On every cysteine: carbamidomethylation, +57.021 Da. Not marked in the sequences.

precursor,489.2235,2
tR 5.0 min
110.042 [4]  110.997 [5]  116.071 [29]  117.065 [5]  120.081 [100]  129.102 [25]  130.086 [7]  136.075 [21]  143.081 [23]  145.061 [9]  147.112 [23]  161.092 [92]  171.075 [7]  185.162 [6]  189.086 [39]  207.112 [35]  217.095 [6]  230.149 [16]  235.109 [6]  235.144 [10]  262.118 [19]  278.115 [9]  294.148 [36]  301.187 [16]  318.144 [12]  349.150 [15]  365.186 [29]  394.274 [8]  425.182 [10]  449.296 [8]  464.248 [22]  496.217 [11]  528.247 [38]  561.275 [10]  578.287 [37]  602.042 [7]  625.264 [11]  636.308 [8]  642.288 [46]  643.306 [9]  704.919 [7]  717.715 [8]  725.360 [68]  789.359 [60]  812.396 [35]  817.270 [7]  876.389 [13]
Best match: TSFNYAM[Oxidation]K (99%)
Mods: oxidation on M7
Molecular formula: C43H64N10O14S
Monoisotopic mass: 976.4324 Da
Precursor neutral mass: 976.432 Da
Order not shown by the fragments: none
Fragment annotation:
- y1 +K, 147.112
- y2 +M[Oxidation], 294.148
- y3 +A, 365.186
- y4 +Y, 528.247
- y5 +N, 642.288
- y6 +F, 789.359
- y7 +S, 876.389
- b2 +TS, 189.086
- y1-H2O, 129.102
- y1-NH3, 130.086
- y2-CH4SO, 230.149
- y3-CH4SO, 301.187
- y4-CH4SO, 464.248
- y5-CH4SO, 578.287
- y5-NH3, 625.264
- y6-CH4SO, 725.360
- y7-CH4SO, 812.396
- b2-H2O, 171.075
- b3-H2O, 318.144
- a2, 161.092
- internal SF-CO, 207.112
- internal SF-H2O, 217.095
- internal SF, 235.109
- internal FN, 262.118
- internal NY, 278.115
- internal SFN, 349.150
- internal FNY, 425.182
- internal FNYA, 496.217
- immonium F, 120.081
- immonium Y, 136.075

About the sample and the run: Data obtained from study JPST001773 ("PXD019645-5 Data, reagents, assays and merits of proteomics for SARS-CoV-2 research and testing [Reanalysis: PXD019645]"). The proteins had been digested by trypsin. The instrument in this experiment was Orbitrap Fusion Lumos.